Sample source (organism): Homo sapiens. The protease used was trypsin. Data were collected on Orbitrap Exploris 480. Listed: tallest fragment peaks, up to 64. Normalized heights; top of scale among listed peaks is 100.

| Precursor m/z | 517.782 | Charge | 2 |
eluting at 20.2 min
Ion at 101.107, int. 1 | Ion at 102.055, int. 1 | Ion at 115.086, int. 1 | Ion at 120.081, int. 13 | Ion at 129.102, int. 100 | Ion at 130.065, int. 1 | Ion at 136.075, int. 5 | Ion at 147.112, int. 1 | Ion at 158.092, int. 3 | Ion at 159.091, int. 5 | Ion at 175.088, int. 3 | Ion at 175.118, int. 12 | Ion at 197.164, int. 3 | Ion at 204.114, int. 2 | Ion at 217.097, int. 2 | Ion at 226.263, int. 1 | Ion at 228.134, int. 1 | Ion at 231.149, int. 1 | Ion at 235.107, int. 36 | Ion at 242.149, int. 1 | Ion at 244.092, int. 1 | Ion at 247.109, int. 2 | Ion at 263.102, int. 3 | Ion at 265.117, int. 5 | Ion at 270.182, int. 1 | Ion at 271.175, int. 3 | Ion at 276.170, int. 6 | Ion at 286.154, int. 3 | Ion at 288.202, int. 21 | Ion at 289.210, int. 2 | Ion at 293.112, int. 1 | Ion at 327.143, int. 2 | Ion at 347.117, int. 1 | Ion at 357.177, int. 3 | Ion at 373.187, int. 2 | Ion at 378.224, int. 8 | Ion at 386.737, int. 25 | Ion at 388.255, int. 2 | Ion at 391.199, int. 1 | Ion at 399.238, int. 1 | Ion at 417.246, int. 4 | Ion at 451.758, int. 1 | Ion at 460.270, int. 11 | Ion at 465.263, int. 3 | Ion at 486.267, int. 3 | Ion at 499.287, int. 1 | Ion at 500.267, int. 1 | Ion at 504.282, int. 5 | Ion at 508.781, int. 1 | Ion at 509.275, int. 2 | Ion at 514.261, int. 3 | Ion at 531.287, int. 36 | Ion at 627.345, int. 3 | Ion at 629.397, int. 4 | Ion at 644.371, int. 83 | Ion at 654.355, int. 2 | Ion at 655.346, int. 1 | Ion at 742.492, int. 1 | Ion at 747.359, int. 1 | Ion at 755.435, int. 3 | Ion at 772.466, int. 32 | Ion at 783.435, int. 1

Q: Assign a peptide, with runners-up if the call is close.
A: DFKLNELR
How sure: 0.90

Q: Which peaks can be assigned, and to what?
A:
101.107  immonium K
102.055  immonium E
120.081  immonium F
158.092  y1-NH3
175.118  y1
228.134  internal LN
235.107  a2
244.092  internal NE
263.102  b2
271.175  y2-NH3
276.170  internal FK
288.202  y2
357.177  internal LNE
373.187  b3-H2O
378.224  y6-NH3 2+
386.737  y6 2+
391.199  b3
399.238  y3-H2O
417.246  y3
451.758  y7-NH3 2+
460.270  y7 2+
486.267  b4-H2O
504.282  b4
508.781  prec-H2O 2+
509.275  prec-NH3 2+
514.261  y4-NH3
531.287  y4
627.345  y5-NH3
644.371  y5
747.359  b6
755.435  y6-NH3
772.466  y6

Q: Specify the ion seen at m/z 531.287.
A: The annotation at m/z 531.287 is y4, which stands for the last 4 residues (NELR), charge 1+.

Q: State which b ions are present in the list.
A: b2, b3, b4 and b6.